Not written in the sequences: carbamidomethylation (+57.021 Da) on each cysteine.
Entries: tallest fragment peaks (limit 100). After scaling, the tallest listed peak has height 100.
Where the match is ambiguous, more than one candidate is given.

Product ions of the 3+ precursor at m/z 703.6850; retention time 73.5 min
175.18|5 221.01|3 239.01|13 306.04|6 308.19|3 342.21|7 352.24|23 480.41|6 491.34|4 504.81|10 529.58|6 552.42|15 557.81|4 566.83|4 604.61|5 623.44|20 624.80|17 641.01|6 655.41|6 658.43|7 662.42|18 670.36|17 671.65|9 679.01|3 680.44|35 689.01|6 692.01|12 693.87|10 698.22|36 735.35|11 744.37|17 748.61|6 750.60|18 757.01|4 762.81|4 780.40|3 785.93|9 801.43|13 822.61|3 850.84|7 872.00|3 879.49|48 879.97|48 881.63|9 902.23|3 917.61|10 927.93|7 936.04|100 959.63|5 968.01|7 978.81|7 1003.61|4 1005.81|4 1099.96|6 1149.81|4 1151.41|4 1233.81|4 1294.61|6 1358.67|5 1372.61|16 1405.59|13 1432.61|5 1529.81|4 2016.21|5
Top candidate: THIGVDQDHENIAQQFTR
Confidence in the match: 99%
Matched intensity: 46%
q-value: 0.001
Organism: Desulfonema limicola
Ion assignments: 175.18 [y1 +R]; 750.60 [y6]; 1358.67 [y11]; 801.43 [y13++ +DQ]; 850.84 [y14++ +V]; 879.49 [y15++ +G]; 936.04 [y16++ +I]; 624.80 [y16+++]; 670.36 [y17+++ +H]; 239.01 [b2 +TH]; 352.24 [b3 +I]; 623.44 [b6 +GVD]; 1003.61 [b9 +QDH]; 566.83 [b10++ +E]; 917.61 [b16++]; 968.01 [b17++ +T]; 662.42 [y5-NH3]; 557.81 [b10-H2O++]; 671.65 [b12-H2O++ or y11-NH3++]

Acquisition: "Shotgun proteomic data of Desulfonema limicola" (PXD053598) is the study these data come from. Sample: Desulfonema limicola str. Jadebusen. The enzyme used for digestion was trypsin. Instrument used: Bruker Daltonics amaZon series. Expect fragment mass errors of up to 0.5 m/z.